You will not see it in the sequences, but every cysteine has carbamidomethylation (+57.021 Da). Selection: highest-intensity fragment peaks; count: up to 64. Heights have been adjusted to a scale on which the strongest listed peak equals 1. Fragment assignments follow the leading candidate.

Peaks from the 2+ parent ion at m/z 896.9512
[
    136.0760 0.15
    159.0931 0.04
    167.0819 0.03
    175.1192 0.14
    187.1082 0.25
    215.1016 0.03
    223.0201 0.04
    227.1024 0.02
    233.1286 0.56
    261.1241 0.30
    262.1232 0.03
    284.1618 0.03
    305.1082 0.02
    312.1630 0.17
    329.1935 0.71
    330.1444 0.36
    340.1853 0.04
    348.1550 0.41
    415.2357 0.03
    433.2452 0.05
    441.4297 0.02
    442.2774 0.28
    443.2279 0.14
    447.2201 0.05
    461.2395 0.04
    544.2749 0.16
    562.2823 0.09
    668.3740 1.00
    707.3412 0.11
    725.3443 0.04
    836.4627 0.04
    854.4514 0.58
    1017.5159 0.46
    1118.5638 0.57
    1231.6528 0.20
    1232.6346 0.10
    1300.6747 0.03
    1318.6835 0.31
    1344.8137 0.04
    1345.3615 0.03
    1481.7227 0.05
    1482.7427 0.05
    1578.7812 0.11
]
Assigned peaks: 136.08 -> immonium Y, 159.09 -> immonium W, 175.12 -> y1, 187.11 -> a2, 215.10 -> b2, 227.10 -> internal PE, 233.13 -> internal PY-CO, 261.12 -> internal PY, 284.16 -> a3, 312.16 -> y3-NH3, 329.19 -> y3, 330.14 -> internal PYS-H2O, 340.19 -> internal PEI, 348.16 -> internal PYS, 442.28 -> y4, 461.24 -> internal PYSL, 668.37 -> y6, 854.45 -> y7, 1017.52 -> y8, 1118.56 -> y9, 1231.65 -> y10, 1300.67 -> y11-H2O, 1318.68 -> y11
ID: DVPYSLTYWPEIPGR
Est. probability: 99%
Mods: none | Monoisotopic mass: 1791.8832 Da | Precursor mass error: +2.6 ppm | Intensity explained: 85% | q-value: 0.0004 | Protein's organism: Sordaria macrospora | Neutral mass: 1791.888 Da | Order not fixed by the main ion series: D1-V2, P3-Y4, P10-E11, P13-G14

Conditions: Organism(s): Sordaria macrospora. Mycelium (liquid SWG, 4 days) or ascospores (solid SWG, 9-12 days) ground in liquid nitrogen, lysed; 12% SDS-PAGE lanes cut into 6 slices, in-gel digestion, C18 STAGE tips; nanoLC C18 on Q Exactive HF, data-dependent top-10 HCD. The peptides result from digestion with trypsin. Data were collected with HCD fragmentation on Q Exactive HF.